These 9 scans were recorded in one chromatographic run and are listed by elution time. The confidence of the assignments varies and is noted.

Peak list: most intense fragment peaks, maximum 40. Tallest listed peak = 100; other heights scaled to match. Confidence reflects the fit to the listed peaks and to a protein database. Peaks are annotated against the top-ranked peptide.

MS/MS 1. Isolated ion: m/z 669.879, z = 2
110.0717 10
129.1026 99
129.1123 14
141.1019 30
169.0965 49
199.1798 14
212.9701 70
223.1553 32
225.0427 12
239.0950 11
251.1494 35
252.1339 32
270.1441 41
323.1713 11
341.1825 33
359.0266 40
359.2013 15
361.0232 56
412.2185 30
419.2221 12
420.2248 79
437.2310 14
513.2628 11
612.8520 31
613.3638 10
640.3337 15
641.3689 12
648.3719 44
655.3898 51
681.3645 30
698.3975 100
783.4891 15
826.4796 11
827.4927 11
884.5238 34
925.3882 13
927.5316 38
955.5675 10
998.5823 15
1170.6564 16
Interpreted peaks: 359.2013 y3; 698.3975 y6; 826.4796 y7; 927.5316 y8; 998.5823 y9; 1170.6564 y11; 169.0965 b2; 270.1441 b3; 341.1825 b4; 412.2185 b5; 513.2628 b6; 641.3689 b7; 681.3645 y6-NH3; 252.1339 b3-H2O; 323.1713 b4-H2O; 141.1019 a2; 613.3638 a7; 129.1123 Imm-R
Leading candidate: APTAATKPK[Carbamyl]APSR (confidence 80%); else APTAATK[Carbamyl]PKAPSR (confidence 5%); else another sequence or form (confidence 15%)

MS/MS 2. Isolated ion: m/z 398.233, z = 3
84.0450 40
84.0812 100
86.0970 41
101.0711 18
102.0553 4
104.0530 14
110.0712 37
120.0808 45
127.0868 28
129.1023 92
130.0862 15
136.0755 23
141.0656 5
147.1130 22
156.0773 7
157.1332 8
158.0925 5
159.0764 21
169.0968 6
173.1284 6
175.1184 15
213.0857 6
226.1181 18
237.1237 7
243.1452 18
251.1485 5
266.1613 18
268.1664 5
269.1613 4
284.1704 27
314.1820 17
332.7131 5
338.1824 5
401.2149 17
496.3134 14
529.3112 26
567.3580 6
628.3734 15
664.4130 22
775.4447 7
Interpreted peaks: 147.1130 y1; 284.1704 y2; 567.3580 y5; 664.4130 y6; 332.7131 y6++; 243.1452 b2; 314.1820 b3; 401.2149 b4; 129.1023 y1-H2O; 130.0862 y1-NH3; 266.1613 y2-H2O; 775.4447 y7-NH3; 226.1181 b2-NH3; 268.1664 internal-PAV; 84.0450 Imm-Q-NH3; 84.0812 Imm-K-NH3; 86.0970 Imm-L/I; 101.0711 Imm-Q; 110.0712 Imm-H
Leading candidate: AK[Carbamyl]ASQPAVIHK (confidence 55%); else [Carbamyl]-AKASQPAVIHK (confidence 30%); else another sequence or form (confidence 15%)

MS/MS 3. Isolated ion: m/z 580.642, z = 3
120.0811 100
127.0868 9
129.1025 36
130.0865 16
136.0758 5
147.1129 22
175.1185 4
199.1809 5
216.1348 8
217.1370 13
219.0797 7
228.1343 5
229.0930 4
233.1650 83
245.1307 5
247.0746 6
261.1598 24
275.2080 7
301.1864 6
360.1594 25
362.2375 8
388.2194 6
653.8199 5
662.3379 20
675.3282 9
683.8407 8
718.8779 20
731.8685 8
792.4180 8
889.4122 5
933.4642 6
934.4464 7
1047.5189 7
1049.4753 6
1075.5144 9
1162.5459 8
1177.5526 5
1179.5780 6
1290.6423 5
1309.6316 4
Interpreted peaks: no assignments
Leading candidate: unknown

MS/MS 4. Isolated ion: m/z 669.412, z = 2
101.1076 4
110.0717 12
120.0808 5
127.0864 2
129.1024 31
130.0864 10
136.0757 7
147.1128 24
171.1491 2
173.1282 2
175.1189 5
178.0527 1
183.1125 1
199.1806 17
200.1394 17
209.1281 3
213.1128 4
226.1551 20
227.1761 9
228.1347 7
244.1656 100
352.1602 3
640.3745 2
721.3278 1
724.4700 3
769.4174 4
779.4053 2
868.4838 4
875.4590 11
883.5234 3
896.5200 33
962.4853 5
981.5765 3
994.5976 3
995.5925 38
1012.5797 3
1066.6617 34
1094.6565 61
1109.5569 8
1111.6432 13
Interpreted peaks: no assignments
Leading candidate: unidentified

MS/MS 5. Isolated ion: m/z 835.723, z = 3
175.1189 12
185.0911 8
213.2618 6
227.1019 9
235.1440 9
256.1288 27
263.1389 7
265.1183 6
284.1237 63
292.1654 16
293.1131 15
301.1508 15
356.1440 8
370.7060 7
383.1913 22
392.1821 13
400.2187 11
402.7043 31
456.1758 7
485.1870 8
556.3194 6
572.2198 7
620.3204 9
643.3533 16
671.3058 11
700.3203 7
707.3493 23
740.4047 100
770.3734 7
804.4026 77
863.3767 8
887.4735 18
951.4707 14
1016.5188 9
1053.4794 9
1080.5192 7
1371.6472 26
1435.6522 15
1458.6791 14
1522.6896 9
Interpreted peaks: 175.1189 y1; 620.3204 y5; 707.3493 y6; 804.4026 y7; 402.7043 y7++; 951.4707 y8; 1080.5192 y9; 1435.6522 y12; 1522.6896 y13; 1053.4794 y17++; 301.1508 b2; 400.2187 b3; 556.3194 y5-CH4SO; 643.3533 y6-CH4SO; 740.4047 y7-CH4SO; 370.7060 y7-CH4SO++; 887.4735 y8-CH4SO; 1016.5188 y9-CH4SO; 1371.6472 y12-CH4SO; 1458.6791 y13-CH4SO; 284.1237 b2-NH3; 383.1913 b3-NH3; 185.0911 internal-SP; 227.1019 internal-PE; 235.1440 internal-VY-CO; 263.1389 internal-VY; 265.1183 internal-YE-CO; 292.1654 internal-YK; 293.1131 internal-YE; 356.1440 internal-PEE; 392.1821 internal-EVY; 456.1758 internal-YEY; 485.1870 internal-PEEE
Leading candidate: K[Carbamyl]EVYEYKSPEEEFPSGM[Oxidation]LQR (confidence 80%); else [Carbamyl]-KEVYEYKSPEEEFPSGM[Oxidation]LQR (confidence 10%)

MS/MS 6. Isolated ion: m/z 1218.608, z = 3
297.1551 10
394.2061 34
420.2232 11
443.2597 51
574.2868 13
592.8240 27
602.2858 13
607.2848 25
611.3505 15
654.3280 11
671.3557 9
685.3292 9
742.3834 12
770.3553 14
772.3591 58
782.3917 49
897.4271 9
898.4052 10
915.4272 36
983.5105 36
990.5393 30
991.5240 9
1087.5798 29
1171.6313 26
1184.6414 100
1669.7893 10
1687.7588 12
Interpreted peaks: 443.2597 y5; 611.3505 y7; 990.5393 y11; 1087.5798 y12; 1184.6414 y13; 592.8240 y13++; 983.5105 y20++; 297.1551 b3; 915.4272 b8; 607.2848 b6-NH3; 897.4271 b8-H2O; 898.4052 b8-NH3; 394.2061 internal-QPPA; 420.2232 internal-QPPP; 654.3280 internal-PPPQAY; 685.3292 internal-PPQAYQ
Leading candidate: QPAQQAYQPPAQSYQPPPQAYQPPPPANPAPAAGK isolated at M+2 (confidence 55%); else another sequence or form (confidence 45%)

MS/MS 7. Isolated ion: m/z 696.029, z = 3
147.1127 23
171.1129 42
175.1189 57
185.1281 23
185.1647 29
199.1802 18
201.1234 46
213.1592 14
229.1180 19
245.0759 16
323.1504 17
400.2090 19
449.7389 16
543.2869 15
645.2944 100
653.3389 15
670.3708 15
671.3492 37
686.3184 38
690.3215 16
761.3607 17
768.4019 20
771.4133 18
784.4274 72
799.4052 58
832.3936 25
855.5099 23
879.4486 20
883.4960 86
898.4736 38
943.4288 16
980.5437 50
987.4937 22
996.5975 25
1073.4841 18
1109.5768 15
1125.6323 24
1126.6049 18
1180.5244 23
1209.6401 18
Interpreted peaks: 147.1127 y1; 543.2869 y5; 690.3215 y6; 761.3607 y7; 832.3936 y8; 879.4486 y16++; 671.3492 b6; 784.4274 b7; 883.4960 b8; 1125.6323 b10; 768.4019 y8-CH4SO; 943.4288 y9-NH3; 653.3389 b6-H2O
Leading candidate: GRNIETIVLEQAAM[Oxidation]SATHK isolated at M+1 (confidence 98%)
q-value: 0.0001

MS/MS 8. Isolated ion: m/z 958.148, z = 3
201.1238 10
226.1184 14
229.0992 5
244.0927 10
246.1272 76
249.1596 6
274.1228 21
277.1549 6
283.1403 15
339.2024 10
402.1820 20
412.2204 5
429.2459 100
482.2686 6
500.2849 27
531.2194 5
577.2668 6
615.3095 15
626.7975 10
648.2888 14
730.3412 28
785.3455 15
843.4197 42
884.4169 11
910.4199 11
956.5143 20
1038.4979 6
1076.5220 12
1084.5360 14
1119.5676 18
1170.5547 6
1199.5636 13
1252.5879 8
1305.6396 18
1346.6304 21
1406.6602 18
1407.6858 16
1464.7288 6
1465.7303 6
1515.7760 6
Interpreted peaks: 429.2459 y4; 500.2849 y5; 615.3095 y6; 730.3412 y7; 843.4197 y8; 956.5143 y9; 1119.5676 y10; 1305.6396 y12; 1406.6602 y13; 274.1228 b2; 402.1820 b3; 531.2194 b4; 910.4199 b7; 1038.4979 b8; 577.2668 b9++; 1252.5879 b10; 626.7975 b10++; 1464.7288 b12; 412.2204 y4-NH3; 246.1272 a2; 201.1238 internal-VT; 226.1184 internal-APG; 249.1596 internal-YL-CO; 277.1549 internal-YL; 283.1403 internal-PGQ; 1465.7303 b12 13C
Leading candidate: C[Carbamidomethyl]LQEEIHKDVLVTGEYLLDDAPGQK isolated at M+2 (confidence 99%)
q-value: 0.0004

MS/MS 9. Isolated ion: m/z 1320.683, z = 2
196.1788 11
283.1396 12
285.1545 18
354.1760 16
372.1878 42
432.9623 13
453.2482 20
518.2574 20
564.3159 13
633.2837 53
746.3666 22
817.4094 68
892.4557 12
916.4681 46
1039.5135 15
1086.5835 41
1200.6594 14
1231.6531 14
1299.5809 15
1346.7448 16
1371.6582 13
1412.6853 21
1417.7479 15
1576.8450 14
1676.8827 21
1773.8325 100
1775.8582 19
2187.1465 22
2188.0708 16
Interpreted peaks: 518.2574 y4; 633.2837 y5; 746.3666 y6; 817.4094 y7; 916.4681 y8; 1086.5835 y10; 1346.7448 y12; 1417.7479 y13; 1676.8827 y16; 372.1878 y3-NH3; 285.1545 internal-VNA
Leading candidate: ISVNAVESYTGTAFLGIVAIDENQK isolated at M+1 (confidence 85%); else another sequence or form (confidence 15%)
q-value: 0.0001

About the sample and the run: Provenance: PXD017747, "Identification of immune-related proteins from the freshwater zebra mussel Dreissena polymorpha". Source organism: Dreissena polymorpha. enzyme=trypsin. Recorded on Q Exactive HF.